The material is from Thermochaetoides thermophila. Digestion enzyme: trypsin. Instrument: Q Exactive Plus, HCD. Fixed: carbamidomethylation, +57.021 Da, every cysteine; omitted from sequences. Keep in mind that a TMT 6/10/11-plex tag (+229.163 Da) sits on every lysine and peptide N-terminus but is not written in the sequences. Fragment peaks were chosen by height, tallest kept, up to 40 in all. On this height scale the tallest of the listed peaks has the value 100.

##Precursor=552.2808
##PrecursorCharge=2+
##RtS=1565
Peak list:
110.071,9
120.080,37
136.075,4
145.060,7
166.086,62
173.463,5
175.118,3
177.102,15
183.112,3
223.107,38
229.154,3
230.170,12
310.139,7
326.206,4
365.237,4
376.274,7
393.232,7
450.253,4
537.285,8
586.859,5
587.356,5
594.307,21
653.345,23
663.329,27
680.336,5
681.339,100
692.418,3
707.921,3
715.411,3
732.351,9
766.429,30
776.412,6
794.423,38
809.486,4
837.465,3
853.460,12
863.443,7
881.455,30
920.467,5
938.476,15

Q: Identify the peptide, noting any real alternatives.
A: YGSGSLSGF
Confidence in the match: very high

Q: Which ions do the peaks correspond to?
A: 166.09 -> y1, 223.11 -> y2, 310.14 -> y3, 393.23 -> b1, 450.25 -> b2, 537.29 -> b3, 594.31 -> b4, 681.34 -> b5, 794.42 -> b6, 881.46 -> b7, 938.48 -> b8, 663.33 -> b5-H2O, 776.41 -> b6-H2O, 863.44 -> b7-H2O, 920.47 -> b8-H2O, 365.24 -> a1, 653.35 -> a5, 766.43 -> a6, 853.46 -> a7, 145.06 -> internal GS, 120.08 -> immonium F, 136.08 -> immonium Y, 230.17 -> intact tag